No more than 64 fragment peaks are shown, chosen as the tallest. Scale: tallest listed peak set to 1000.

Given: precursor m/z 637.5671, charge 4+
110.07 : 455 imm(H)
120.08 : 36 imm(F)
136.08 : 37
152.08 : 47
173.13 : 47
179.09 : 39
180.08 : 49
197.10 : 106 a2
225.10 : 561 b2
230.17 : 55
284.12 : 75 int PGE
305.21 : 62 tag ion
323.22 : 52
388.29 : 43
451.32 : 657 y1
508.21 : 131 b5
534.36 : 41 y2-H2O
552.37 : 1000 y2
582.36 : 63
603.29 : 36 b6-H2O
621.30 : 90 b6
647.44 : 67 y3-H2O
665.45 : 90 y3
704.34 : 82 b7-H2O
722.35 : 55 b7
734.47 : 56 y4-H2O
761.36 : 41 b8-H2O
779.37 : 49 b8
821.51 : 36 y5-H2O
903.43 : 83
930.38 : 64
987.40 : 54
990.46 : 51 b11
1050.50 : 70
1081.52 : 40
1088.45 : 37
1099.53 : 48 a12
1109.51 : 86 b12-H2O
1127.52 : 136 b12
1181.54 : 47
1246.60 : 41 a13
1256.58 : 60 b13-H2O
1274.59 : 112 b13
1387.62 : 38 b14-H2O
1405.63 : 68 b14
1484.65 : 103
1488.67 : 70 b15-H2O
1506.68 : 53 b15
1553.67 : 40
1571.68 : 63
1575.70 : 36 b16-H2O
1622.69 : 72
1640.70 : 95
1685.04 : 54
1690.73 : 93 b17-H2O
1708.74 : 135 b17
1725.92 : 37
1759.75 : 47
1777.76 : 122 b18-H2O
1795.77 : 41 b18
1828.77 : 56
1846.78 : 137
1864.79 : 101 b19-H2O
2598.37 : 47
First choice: HSPGEITGPGGHFMTSDSSLTK(+304.21)
ID confidence: secure
Modifications: a TMTpro tag on K22 | Molecular formula: C103[13C]7H172N28[15N]2O37S | Calculated monoisotopic mass: 2546.2396 Da | Share of listed intensity explained: 76% | Bond coverage: 15 of 21 | Neutral mass: 2546.239 Da

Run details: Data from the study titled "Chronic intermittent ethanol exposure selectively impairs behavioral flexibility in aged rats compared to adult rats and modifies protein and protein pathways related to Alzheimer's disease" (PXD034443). Source species: Rattus norvegicus. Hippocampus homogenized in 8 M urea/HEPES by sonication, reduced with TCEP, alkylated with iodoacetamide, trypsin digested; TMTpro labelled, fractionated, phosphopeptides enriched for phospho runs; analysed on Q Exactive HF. Recorded for this sample: material: hippocampus; time: young adult (8 weeks old at start); tmt mix: ethanol gavage and water gavage rats; fraction: 17. Proteolysis was carried out with trypsin. MS used: Q Exactive HF.